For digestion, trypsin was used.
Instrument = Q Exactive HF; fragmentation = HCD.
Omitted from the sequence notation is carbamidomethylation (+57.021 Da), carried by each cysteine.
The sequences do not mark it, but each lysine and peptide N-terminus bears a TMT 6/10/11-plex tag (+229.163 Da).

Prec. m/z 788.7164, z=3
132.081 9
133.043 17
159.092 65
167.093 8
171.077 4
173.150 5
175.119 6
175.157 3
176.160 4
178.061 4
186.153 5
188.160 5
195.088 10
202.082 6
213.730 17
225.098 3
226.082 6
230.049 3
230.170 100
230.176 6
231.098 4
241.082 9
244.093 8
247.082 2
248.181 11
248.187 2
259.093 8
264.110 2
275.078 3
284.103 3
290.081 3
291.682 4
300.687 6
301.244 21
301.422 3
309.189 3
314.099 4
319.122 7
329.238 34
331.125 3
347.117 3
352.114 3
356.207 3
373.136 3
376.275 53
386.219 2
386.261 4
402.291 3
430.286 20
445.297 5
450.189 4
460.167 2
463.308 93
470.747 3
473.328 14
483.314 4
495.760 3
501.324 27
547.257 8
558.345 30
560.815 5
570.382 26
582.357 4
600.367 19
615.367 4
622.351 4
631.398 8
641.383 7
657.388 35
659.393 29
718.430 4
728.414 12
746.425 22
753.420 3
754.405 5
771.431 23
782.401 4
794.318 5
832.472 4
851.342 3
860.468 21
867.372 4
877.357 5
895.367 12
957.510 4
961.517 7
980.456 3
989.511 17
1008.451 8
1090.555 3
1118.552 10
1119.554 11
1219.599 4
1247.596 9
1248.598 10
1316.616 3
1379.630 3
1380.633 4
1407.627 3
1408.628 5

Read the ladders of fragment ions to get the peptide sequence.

The neutral mass of the precursor (m/z 788.7164, 3+) is 2363.127 Da.

y ions, from the C-terminus, starting at water plus a proton (19.018):
y1 376.275: +357.257 = K(+229.16)
y2 463.308: +87.033 = S
y3 600.367: +137.059 = H
y4 657.388: +57.021 = G
y5 771.431: +114.043 = N
y6 957.510: +186.079 = W
Taking the last y ion from MH+ leaves 1406.62 = residues left unassigned

Series: b; read from: N-terminus; start: a proton (1.007):
b1 329.238: +328.231 = V with the terminal +229.16
b2 430.286: +101.048 = T
b3 501.324: +71.038 = A
b4 558.345: +57.021 = G
b5 659.393: +101.048 = T
b6 746.425: +87.032 = S
b7 860.468: +114.043 = N
b8 989.511: +129.043 = E
b9 1118.552: +129.041 = E
b10 1247.596: +129.044 = E
b11 1407.627: +160.031 = C(+57.02)

It matches VTAGTSNEEECWNGHSK, which is 2363.122 Da by calculation.

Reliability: firm
Annotation: y(1) 376.275; y(2) 463.308; y(3) 600.367; y(3)++ 300.687; y(4) 657.388; y(5) 771.431; y(5)++ 386.219; y(6) 957.510; b(1) 329.238; b(2) 430.286; b(3) 501.324; b(4) 558.345; b(5) 659.393; b(6) 746.425; b(7) 860.468; b(8) 989.511; b(9) 1118.552; b(10) 1247.596; b(11) 1407.627; y(2)-H2O 445.297; y(3)-H2O 582.357; y(3)-H2O++ 291.682; y(5)-H2O 753.420; y(5)-NH3 754.405; y(6)-NH3++ 470.747; b(3)-H2O 483.314; b(5)-H2O 641.383; b(6)-H2O 728.414; a(1) 301.244; a(2) 402.291; a(3) 473.328; a(5) 631.398; a(6) 718.430; a(7) 832.472; a(8) 961.517; a(9) 1090.555; a(10) 1219.599; a(11) 1379.630; int GH-CO 167.093; int GH 195.088; int SN 202.082; int HS 225.098; int NE-H2O 226.082; int EE-CO 231.098; int EE-H2O 241.082; int NE 244.093; int EE 259.093; int EC 290.081; int CW-CO 319.122; int SNE 331.125; int CW 347.117; int NEE 373.136; int SNEE 460.167; C(cam) immonium 133.043; W immonium 159.092; whole tag 230.170; b(9) iso1 1119.554; b(10) iso1 1248.598; a(11) iso1 1380.633; b(11) iso1 1408.628